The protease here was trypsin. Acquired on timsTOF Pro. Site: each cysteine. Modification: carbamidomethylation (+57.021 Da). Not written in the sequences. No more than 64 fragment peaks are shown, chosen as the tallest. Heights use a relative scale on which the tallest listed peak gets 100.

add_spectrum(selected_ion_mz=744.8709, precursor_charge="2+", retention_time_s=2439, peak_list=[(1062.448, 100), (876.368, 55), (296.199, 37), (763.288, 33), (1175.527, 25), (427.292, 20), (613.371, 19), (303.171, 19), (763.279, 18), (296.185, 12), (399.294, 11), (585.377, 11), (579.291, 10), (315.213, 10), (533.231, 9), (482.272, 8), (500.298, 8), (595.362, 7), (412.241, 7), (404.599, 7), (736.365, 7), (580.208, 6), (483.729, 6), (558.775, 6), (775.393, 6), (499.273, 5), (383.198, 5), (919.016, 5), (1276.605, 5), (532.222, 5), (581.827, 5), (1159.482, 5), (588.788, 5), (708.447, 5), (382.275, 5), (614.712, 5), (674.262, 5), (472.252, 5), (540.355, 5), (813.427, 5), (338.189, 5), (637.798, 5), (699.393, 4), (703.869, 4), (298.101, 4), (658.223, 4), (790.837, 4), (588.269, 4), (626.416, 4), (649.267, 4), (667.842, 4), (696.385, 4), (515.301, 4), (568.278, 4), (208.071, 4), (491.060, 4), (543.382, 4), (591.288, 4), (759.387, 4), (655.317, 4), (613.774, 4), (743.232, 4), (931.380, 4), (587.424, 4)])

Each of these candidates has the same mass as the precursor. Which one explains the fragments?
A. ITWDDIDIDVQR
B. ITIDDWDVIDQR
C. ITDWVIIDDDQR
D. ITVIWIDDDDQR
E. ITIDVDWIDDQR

Which one? D, ITVIWIDDDDQR.

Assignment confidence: 99%
Assignments:
y4+	533.231
y6+ +DD	763.288
y7+ +I	876.368
y8+ +W	1062.448
y9+ +I	1175.527
y9++	588.269
y10++ +V	637.798
b4+	427.292
b5+ +W	613.371
b3-H2O+	296.199
b5-H2O+	595.362
b6-H2O+	708.447
a4+	399.294
a5+	585.377